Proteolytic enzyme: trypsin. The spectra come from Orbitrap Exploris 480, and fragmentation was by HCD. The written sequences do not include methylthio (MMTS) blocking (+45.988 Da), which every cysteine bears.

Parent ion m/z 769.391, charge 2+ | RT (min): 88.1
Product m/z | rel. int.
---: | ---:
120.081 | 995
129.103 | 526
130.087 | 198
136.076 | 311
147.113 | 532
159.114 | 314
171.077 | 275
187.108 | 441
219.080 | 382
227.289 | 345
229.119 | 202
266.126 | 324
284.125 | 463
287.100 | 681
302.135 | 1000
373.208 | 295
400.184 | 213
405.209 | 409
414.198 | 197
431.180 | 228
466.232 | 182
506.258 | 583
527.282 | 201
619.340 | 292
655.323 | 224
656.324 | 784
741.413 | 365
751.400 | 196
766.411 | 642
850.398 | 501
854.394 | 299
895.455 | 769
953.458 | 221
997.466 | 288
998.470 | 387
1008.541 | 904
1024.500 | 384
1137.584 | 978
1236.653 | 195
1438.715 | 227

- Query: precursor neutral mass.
  A neutral mass of 1536.767 Da follows from (m/z − 1.00728) × 2.

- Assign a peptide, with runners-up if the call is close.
  * VSDVELEFLTGSNK, 99%

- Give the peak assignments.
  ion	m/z
b3	302.135
F immonium	120.081
y10	1137.584
y9	1008.541
y8	895.455
y7	766.411
y5	506.258
y1	147.113
y1-H2O	129.103
b3-H2O	284.125
b2	187.108
y4	405.209
a2	159.114
y6	619.340
int. SDVE	431.180
y13	1438.715
int. VE	229.119
y1-NH3	130.087
y11	1236.653

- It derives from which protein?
  Probable fructokinase-1 (At2g31390, Q9SID0), residues 200 to 213.

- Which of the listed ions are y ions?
  y1, y4, y5, y6, y7, y8, y9, y10, y11 and y13.

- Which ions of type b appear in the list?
  b2 and b3.

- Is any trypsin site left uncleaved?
  Count: 0.